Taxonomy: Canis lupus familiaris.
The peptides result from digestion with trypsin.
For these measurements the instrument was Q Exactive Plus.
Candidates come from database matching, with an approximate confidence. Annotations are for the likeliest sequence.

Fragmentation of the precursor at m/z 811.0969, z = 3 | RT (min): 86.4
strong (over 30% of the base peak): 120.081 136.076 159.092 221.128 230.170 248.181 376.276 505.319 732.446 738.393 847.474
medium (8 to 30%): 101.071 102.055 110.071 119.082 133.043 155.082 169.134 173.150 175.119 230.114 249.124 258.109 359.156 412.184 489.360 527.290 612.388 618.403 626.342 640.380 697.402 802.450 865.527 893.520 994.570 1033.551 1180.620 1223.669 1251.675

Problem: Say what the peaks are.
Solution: 101.07: Q immonium, 102.06: E immonium, 120.08: F immonium, 155.08: internal GP, 159.09: W immonium, 230.11: internal TQ, 230.17: tag ion, 258.11: internal EQ, 359.16: internal TQE, 376.28: y1, 505.32: y2, 527.29: b4, 612.39: a5, 618.40: y3, 626.34: b11^2, 640.38: b5, 697.40: b6, 732.45: y4, 847.47: y5, 865.53: a8, 893.52: b8, 994.57: b9, 1033.55: y6, 1180.62: y7, 1223.67: a11, 1251.68: b11

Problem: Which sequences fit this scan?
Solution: LREQIGPVTQEFWDNLEK[+229.1629] (prob. 99%)

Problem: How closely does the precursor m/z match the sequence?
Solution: The deviation from the calculated m/z of 811.0988 is -2.4 ppm.

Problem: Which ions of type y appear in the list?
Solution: y1, y2, y3, y4, y5, y6 and y7.

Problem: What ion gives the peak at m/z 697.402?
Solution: m/z 697.402 = b6; the first 6 residues (LREQIG), charge 1+.

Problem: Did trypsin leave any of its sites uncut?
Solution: The chain stayed uncut after R2, which makes 1.